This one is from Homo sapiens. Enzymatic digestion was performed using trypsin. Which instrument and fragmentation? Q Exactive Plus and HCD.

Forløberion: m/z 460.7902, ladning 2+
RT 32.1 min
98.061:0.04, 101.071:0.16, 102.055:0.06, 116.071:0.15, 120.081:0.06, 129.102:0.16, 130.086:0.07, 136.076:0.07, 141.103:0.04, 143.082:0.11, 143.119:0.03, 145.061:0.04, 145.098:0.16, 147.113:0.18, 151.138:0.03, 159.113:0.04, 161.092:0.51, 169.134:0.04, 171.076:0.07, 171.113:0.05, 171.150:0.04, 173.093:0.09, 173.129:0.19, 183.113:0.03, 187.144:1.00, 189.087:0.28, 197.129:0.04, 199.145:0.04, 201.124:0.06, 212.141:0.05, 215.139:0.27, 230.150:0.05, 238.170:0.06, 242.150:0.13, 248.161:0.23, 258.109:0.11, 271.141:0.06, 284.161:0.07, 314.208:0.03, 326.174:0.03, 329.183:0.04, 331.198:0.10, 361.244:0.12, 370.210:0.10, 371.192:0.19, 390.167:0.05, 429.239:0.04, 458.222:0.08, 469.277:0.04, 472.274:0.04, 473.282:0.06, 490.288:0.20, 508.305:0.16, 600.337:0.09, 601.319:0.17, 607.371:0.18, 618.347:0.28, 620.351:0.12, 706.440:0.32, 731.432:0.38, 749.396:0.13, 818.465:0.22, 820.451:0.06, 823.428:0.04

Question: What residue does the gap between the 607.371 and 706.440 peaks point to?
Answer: It works out to 99.069, which fits valine (V) (residue mass 99.068).

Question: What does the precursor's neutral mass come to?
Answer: A neutral mass of 919.566 Da follows from (m/z − 1.00728) × 2.

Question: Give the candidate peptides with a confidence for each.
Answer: {"TIVVGNVSK[Label:2H(4)]": "99%"}

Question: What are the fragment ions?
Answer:
151.138	y1
187.144	a2
197.129	b2-H2O
215.139	b2
238.170	y2
271.141	int(VGN)
314.208	b3
370.210	int(VVGN)
490.288	y5-H2O
508.305	y5
607.371	y6
706.440	y7

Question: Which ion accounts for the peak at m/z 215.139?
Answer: Identity of m/z 215.139: b2 - the first 2 residues (TI), charge 1+.

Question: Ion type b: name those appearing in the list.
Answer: b2 and b3.

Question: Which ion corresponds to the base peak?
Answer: m/z 187.144 is a2: the first 2 residues (TI), charge 1+, minus CO.

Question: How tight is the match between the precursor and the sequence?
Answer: Taking 460.7893 as the calculated m/z, the error equals +2.0 ppm.